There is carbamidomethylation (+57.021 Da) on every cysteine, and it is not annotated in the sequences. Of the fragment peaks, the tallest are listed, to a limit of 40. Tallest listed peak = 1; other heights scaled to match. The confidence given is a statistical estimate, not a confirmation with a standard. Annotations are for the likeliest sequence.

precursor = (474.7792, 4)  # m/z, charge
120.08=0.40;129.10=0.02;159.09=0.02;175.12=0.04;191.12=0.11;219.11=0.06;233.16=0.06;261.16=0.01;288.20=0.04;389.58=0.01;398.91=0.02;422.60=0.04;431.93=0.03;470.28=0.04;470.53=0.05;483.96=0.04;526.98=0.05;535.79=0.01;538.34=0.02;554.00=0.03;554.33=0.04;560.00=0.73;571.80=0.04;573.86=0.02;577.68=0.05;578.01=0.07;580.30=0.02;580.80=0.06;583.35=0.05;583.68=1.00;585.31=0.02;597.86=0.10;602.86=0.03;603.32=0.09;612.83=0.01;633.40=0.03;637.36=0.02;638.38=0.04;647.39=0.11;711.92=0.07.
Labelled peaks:
120.08  immonium F
159.09  immonium W
175.12  y1
191.12  a2
219.11  b2
288.20  y2
398.91  b10+++
431.93  b11+++
470.28  precursor-H2O++++
470.53  precursor-NH3++++
483.96  y11+++
526.98  y12+++
560.00  y13+++
583.35  y9++
583.68  y14+++
585.31  b5-H2O
597.86  b10++
603.32  b5
647.39  b11++
711.92  b12++
What it could be: {"FAVERKPRPLVEWLR": "very strong, 99%"}
Theoretical neutral mass: 1895.0894 Da
Precursor mass error: -0.9 ppm
Matched intensity: 83%
Backbone bonds with an ion: 11 of 14
Precursor neutral mass: 1895.088 Da
Residues the ladder does not order: P7-L10

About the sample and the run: Sample conditions: run type: standard. Fragmentation technique: HCD. These are synthetic peptides, not a digest.